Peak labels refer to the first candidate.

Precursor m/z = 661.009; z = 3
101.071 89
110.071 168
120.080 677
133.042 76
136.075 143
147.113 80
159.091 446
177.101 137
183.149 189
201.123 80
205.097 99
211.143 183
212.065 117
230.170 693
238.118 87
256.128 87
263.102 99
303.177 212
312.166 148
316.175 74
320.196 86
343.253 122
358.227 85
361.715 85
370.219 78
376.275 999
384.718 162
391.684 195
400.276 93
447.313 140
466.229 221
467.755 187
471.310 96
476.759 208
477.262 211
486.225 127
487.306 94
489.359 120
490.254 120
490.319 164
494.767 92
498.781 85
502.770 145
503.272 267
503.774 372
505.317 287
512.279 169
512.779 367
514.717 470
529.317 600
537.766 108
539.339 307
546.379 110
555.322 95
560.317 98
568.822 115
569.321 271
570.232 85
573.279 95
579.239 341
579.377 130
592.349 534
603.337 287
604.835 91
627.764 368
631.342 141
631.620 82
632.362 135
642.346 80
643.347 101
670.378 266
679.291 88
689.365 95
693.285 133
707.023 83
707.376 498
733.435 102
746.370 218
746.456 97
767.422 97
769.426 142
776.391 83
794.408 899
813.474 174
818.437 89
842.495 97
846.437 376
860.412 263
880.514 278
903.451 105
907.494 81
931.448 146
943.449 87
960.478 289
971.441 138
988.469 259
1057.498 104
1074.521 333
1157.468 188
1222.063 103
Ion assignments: 376.275 = y1 +K[TMT6plex], 505.317 = y2 +E, 592.349 = y3 +S, 707.376 = y4 +D, 794.408 = y5 +S, 907.494 = y6 +L, 343.253 = b1 +[TMT6plex]-L, 400.276 = b2 +G, 529.317 = b3 +E, 846.437 = b5 +MW, 960.478 = b6 +N, 1074.521 = b7 +N, 487.306 = y2-18, 689.365 = y4-18, 776.391 = y5-18, 642.346 = b4-18, 943.449 = b6-17, 1057.498 = b7-17, 818.437 = a5, 159.091 = immonium W, 230.170 = tag ion
Peptide call: [TMT6plex]-LGEMWNNLSDSEK[TMT6plex] [high, 99%]
Calculated monoisotopic mass: 1980.0028 Da; Bonds covered: 11 of 12; Source protein: HMG box domain-containing protein (HMGB3, A0ABI7VTJ9); Position in protein: 197-209; Taxon: Felis catus; Neutral mass: 1980.005 Da; Order not shown by the fragments: M4-W5

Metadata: The sample was taken from Felis catus. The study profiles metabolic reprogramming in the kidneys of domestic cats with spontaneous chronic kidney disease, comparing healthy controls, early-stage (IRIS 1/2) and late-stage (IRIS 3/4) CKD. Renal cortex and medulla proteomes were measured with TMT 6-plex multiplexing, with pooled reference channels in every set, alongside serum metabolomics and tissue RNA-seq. Sample details: material: kidney cortex. Protease: trypsin. Measurements were performed with Orbitrap Fusion Lumos as the instrument.